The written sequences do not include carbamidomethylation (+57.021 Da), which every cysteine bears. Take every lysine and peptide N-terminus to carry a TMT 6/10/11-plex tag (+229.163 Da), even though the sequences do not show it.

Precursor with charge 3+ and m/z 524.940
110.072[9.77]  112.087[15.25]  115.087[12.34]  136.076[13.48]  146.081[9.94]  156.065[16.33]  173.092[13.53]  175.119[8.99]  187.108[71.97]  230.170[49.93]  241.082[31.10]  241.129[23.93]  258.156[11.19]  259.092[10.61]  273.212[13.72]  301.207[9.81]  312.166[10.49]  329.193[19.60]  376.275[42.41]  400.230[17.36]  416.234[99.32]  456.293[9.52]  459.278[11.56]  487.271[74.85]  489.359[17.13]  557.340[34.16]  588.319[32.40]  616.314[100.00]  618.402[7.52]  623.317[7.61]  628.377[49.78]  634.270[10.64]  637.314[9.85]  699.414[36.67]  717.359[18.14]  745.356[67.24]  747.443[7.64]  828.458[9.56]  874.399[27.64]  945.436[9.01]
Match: ADAEEEAATRIPA (0.99)
Modifications: only the fixed ones
Intensity explained: 81%
Cleavages seen: 11 of 12
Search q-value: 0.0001
Measured neutral mass: 1571.798 Da
Explained peaks:
187.11 y2
456.29 y4
557.34 y5
628.38 y6
699.41 y7
828.46 y8
301.21 b1
416.23 b2
487.27 b3
616.31 b4
745.36 b5
874.40 b6
945.44 b7
637.31 b10 2+
273.21 a1
459.28 a3
588.32 a4
717.36 a5
173.09 internal AT
241.08 internal EE-H2O
258.16 internal TR
259.09 internal EE
329.19 internal ATR
400.23 internal AATR
112.09 immonium R-NH3
230.17 cleaved tag

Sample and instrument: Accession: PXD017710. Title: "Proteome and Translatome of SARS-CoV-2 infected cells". Species sampled: Homo sapiens. Experimental condition: run type: fraction series; material: cells; fraction: 1. The digestion used trypsin. Acquisition details: instrument Q Exactive HF, fragmentation HCD.